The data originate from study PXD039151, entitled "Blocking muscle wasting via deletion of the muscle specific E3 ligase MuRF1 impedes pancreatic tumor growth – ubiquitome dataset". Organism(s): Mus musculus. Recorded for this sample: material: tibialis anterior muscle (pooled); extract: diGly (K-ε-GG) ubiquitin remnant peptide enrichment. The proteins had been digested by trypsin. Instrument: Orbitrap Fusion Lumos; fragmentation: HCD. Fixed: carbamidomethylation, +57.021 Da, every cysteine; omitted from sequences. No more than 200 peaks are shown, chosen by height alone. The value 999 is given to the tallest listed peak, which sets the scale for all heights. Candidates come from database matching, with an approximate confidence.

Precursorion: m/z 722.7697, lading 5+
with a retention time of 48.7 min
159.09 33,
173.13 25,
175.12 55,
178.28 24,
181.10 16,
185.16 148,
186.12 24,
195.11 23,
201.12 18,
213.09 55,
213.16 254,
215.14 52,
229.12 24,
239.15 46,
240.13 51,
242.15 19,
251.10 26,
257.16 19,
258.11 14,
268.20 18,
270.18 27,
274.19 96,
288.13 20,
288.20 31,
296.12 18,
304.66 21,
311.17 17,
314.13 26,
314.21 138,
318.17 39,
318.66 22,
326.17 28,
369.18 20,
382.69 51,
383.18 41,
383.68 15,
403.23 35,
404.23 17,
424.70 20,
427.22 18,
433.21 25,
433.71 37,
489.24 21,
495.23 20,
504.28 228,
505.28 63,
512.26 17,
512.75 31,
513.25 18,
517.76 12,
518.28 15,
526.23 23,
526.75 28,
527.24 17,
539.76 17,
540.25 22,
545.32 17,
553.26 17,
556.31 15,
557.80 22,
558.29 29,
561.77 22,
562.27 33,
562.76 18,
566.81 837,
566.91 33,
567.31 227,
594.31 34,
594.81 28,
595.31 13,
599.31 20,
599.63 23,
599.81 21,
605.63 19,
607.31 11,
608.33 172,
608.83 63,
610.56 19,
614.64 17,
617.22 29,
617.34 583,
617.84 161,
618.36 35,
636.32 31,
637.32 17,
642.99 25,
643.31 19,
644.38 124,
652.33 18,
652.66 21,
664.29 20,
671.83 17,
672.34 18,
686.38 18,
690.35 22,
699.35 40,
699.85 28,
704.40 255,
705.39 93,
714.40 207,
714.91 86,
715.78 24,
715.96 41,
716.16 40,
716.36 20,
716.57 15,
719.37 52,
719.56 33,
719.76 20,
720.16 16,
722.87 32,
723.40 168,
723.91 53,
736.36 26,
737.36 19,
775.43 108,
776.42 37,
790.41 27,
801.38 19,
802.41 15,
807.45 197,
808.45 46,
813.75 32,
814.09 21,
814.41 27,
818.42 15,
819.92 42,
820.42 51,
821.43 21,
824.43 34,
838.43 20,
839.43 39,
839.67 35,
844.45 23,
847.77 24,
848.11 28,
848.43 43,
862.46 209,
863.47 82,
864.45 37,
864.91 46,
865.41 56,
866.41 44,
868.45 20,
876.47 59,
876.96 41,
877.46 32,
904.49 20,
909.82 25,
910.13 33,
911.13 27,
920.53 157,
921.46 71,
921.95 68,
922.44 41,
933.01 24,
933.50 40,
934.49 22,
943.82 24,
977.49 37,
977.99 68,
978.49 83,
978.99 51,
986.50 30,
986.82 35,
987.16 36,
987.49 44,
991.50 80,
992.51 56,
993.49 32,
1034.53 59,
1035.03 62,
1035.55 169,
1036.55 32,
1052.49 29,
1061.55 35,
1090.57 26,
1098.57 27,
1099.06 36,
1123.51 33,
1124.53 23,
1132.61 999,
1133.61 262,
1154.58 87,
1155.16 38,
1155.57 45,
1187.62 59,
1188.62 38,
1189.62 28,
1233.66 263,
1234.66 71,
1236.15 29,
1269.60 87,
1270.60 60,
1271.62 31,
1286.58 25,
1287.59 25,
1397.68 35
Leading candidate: QKASTHETWAYGKEQILLQKDYESASLTEVR [99%]
Modified residues: none | Theoretical neutral mass: 3608.8111 Da | Precursor error: +0.3 ppm | Cleavages seen: 18 of 30 | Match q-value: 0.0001 | Source protein: Alpha-actinin-2 (Actn2, Q9JI91) | Location: 408-438 | Observed mass: 3608.812 Da
Annotation:
| m/z | ion |
|---|---|
| 704.40 | y(6) |
| 504.28 | y(4) |
| 862.46 | y(8) |
| 775.43 | y(7) |
| 274.19 | y(2) |
| 1154.58 | y(10) |
| 1269.60 | y(11) |
| 978.49 | b(17)-NH3²⁺ isotope |
| 863.47 | y(8) isotope |
| 991.50 | y(9) |
| 921.46 | b(16)-NH3²⁺ |
| 977.99 | b(17)-NH3²⁺ |
| 505.28 | y(4) isotope |
| 1035.03 | b(18)-NH3²⁺ isotope |
| 1270.60 | y(11) isotope |
| 876.47 | y(15)²⁺ |
| 1034.53 | b(18)-NH3²⁺ |
| 865.41 | b(8)-H2O |
| 992.51 | y(9) isotope |
| 175.12 | y(1) |
| 719.37 | precursor-NH3⁵⁺ |
| 978.99 | b(17)-NH3²⁺ 2nd isotope |
| 820.42 | y(14)²⁺ isotope |
| 382.69 | b(7)-H2O²⁺ |
| 240.13 | b(2)-NH3 |
| 239.15 | b(2)-H2O |
| 864.91 | b(15)-NH3²⁺ |
| 1155.57 | y(10) isotope |
| 866.41 | b(8)-H2O isotope |
| 819.92 | y(14)²⁺ |
| 383.18 | b(7)-NH3²⁺ |
| 699.35 | y(12)²⁺ |
| 318.17 | b(6)-H2O²⁺ |
| 977.49 | b(17)-H2O²⁺ |
| 433.71 | b(8)-NH3²⁺ |
| 1099.06 | b(19)-NH3²⁺ isotope |
| 403.23 | y(3) |
| 1061.55 | y(18)²⁺ |
| 1397.68 | y(12) |
| 562.27 | b(10)-NH3²⁺ |
| 159.09 | immonium W |
| 1123.51 | b(10)-NH3 |
| 636.32 | b(6)-NH3 |
| 986.50 | b(17)²⁺ |
| 1052.49 | b(9)-NH3 |
| 699.85 | y(12)²⁺ isotope |
| 526.75 | b(9)-NH3²⁺ |
| 848.11 | y(22)³⁺ isotope |
| 1098.57 | b(19)-NH3²⁺ |
| 736.36 | b(13)-NH3²⁺ |
| 909.82 | y(23)³⁺ |
| 433.21 | b(8)-H2O²⁺ |
| 1286.58 | b(11)-NH3 |
| 1287.59 | b(11)-NH3 isotope |
| 933.01 | y(16)²⁺ |
| 847.77 | y(22)³⁺ |
| 844.45 | y(8)-H2O |
| 318.66 | b(6)-NH3²⁺ |
| 690.35 | y(12)-H2O²⁺ |
| 561.77 | b(10)-H2O²⁺ |
| 257.16 | b(2) |
| 643.31 | b(11)-H2O²⁺ |
| 686.38 | y(6)-H2O |
| 637.32 | b(6)-NH3 isotope |
| 404.23 | y(3) isotope |
| 311.17 | b(3)-NH3 |
| 383.68 | b(7)-NH3²⁺ isotope |